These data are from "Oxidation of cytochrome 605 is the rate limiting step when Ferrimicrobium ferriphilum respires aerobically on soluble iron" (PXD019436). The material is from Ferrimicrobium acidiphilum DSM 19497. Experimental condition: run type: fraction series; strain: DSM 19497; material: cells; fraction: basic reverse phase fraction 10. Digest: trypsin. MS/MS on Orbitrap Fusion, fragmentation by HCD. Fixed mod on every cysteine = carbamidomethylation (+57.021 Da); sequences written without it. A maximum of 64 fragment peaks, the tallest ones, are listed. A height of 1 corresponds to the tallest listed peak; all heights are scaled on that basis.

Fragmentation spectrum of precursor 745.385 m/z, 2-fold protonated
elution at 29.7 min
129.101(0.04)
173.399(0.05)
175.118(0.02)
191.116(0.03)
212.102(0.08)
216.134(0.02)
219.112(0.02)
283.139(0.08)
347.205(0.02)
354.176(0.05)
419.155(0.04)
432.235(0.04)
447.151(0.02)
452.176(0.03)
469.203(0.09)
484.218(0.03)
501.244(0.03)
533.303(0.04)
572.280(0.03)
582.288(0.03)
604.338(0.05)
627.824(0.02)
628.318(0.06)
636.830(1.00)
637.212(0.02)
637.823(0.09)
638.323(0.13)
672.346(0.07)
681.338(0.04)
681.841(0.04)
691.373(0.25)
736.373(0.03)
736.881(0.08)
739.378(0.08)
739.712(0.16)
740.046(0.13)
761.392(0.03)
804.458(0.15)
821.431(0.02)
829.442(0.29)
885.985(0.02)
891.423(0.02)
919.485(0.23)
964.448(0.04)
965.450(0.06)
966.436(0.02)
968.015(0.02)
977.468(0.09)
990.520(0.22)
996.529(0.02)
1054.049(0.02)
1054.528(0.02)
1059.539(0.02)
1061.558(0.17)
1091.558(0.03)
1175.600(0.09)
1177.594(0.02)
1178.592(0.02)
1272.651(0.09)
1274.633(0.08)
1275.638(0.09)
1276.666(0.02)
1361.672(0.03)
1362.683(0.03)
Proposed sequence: KSPSISETLDWAR
Confidence: 0.90
Modifications: none
Explained intensity: 18%
Backbone bonds with an ion: 7 of 12
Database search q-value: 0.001
From protein: Replication factor C large subunit (FEAC_00500, A0A0D8FXW2)
Protein positions: 229-241
Measured neutral mass: 1488.755 Da
Peaks accounted for: 175.118 = y1, 216.134 = b2, 432.235 = y3, 637.823 = y11^2+, 638.323 = y11^2+ M+1, 681.338 = y12^2+, 681.841 = y12^2+ M+1, 736.373 = p-H2O^2+, 736.881 = p-NH3^2+, 761.392 = y6, 977.468 = y8, 1177.594 = y10, 1178.592 = y10 M+1, 1274.633 = y11, 1275.638 = y11 M+1, 1361.672 = y12, 1362.683 = y12 M+1
Probable second peptide in the scan: FAPNAADISASVTAR (2+), giving 219.112 = b2, 347.205 = y3, 501.244 = b5, 533.303 = y5, 572.280 = b6, 604.338 = y6, 691.373 = y7, 804.458 = y8, 919.485 = y9, 990.520 = y10, 1061.558 = y11, 1175.600 = y12, 1272.651 = y13